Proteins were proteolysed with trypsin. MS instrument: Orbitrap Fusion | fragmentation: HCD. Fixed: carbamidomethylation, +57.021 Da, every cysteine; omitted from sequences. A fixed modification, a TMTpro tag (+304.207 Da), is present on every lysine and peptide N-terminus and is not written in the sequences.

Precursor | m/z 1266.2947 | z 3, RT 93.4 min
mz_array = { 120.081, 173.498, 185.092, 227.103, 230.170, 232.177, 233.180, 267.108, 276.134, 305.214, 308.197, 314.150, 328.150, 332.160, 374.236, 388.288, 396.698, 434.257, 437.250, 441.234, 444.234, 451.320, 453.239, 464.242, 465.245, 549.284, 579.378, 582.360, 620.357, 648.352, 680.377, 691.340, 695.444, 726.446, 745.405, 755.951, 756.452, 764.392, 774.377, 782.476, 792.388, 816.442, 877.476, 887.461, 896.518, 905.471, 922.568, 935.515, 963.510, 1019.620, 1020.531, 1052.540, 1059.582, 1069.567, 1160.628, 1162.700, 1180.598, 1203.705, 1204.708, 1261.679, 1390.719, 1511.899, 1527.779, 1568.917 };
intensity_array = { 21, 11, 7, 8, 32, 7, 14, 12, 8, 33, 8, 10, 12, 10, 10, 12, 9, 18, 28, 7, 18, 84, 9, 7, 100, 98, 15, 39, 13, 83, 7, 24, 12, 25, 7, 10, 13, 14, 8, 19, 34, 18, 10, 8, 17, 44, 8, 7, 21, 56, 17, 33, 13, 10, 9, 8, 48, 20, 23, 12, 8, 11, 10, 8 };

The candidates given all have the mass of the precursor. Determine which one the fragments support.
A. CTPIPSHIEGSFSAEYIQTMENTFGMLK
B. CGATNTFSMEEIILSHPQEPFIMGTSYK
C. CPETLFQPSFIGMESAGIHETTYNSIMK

Choice C (CPETLFQPSFIGMESAGIHETTYNSIMK).

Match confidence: 0.99
Interpreted peaks: 120.081 [F immonium] | 185.092 [internal-PS] | 227.103 [internal-PE] | 267.108 [internal-HE] | 276.134 [internal-FQ] | 305.214 [cleaved tag] | 314.150 [internal-PSF-H2O] | 328.150 [internal-PET] | 332.160 [internal-PSF] | 437.250 [a1] | 441.234 [internal-PETL] | 451.320 [y1] | 465.245 [b1] | 582.360 [y2] | 691.340 [b3] | 695.444 [y3] | 764.392 [y10++] | 774.377 [b4-H2O] | 782.476 [y4] | 792.388 [b4] | 877.476 [a5] | 887.461 [b5-H2O] | 896.518 [y5] | 905.471 [b5] | 1052.540 [b6] | 1059.582 [y6] | 1160.628 [y7] | 1180.598 [b7] | 1261.679 [y8] | 1390.719 [y9] | 1527.779 [y10]
Further peaks fit a co-eluting peptide: EDVPAFGPPLPSPPVFQK, charge 2, m/z 1265.71; its peaks: 549.284 [b2] | 579.378 [y2] | 648.352 [b3] | 726.446 [y3] | 745.405 [b4] | 816.442 [b5] | 922.568 [y5] | 963.510 [b6] | 1019.620 [y6] | 1020.531 [b7] | 1203.705 [y8]